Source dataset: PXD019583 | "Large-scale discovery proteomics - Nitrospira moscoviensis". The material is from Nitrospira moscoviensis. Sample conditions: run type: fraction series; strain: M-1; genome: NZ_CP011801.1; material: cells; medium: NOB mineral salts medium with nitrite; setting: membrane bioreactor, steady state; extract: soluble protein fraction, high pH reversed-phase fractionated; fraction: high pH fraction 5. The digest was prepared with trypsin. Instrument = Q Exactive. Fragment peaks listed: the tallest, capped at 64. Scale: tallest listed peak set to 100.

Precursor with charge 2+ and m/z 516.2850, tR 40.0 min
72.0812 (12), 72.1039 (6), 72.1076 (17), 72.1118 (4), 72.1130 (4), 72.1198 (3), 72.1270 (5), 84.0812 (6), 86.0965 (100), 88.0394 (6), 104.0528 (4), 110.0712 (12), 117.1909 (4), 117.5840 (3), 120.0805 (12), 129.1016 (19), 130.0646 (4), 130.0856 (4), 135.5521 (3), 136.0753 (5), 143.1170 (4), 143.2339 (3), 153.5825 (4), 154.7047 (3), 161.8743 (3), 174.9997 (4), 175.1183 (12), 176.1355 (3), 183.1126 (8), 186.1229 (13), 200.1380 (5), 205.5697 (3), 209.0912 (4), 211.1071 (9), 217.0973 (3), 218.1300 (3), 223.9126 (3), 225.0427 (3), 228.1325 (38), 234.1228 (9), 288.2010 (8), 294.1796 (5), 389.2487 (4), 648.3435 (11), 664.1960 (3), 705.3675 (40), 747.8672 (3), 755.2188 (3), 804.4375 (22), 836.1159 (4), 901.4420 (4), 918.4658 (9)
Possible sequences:
#1 INVGMQTIR: 0.99
Modifications: none | Molecular formula: C43H78N14O13S | Calculated monoisotopic mass: 1030.5593 Da | Intensity explained: 57% | Bonds covered: 7 of 8 | Taxon: Nitrospira moscoviensis | Precursor neutral mass: 1030.555 Da
Identified fragments: Imm-L/I at 86.0965; y6 at 705.3675; b2 at 228.1325; y7 at 804.4375; y1 at 175.1183; Imm-V at 72.0812; y5 at 648.3435; y8 at 918.4658; b2-NH3 at 211.1071; y2 at 288.2010; a2 at 200.1380; y8-NH3 at 901.4420; Imm-M at 104.0528; y3 at 389.2487